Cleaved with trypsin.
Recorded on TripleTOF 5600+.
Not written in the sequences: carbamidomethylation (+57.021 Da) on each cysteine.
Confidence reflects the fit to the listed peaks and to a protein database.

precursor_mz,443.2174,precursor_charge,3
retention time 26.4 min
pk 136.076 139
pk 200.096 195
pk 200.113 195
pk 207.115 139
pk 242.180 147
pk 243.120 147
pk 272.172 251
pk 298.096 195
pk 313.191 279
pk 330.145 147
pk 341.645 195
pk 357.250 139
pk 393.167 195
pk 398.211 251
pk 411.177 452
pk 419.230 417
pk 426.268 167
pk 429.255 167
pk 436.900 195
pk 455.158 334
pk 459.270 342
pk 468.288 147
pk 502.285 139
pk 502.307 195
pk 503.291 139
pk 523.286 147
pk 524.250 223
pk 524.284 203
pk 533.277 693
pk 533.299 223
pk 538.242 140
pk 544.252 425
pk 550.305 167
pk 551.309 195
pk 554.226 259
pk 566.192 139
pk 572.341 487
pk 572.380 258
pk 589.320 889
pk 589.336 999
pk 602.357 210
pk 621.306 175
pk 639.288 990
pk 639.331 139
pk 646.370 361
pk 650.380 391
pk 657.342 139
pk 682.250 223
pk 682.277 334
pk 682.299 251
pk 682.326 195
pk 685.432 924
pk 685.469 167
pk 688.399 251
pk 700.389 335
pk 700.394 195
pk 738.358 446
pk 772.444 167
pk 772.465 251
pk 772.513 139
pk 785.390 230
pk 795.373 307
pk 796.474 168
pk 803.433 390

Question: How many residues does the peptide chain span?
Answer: The peptide has 11 residues.

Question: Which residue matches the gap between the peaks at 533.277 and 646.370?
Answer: A residue mass of 113.084, that of leucine or isoleucine (L/I), matches the observed gap of 113.093.

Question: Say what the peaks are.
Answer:
y2 +PR 272.172
y4 +NF 533.277
y5 +I 646.370
b4 455.158
b5 +V 554.226
b6 +Q 682.277
b6^2 341.645
b7 +I 795.373

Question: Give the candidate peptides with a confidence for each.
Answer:
1. SDHDVQINFPR | 95%

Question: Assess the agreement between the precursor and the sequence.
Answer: Theoretical m/z 443.2178; mass error -1.0 ppm.

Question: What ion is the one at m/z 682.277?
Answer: m/z 682.277 is b6: the first 6 residues (SDHDVQ), charge 1+.

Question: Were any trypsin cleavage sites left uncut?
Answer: No.

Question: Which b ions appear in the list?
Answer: b4, b5, b6 and b7.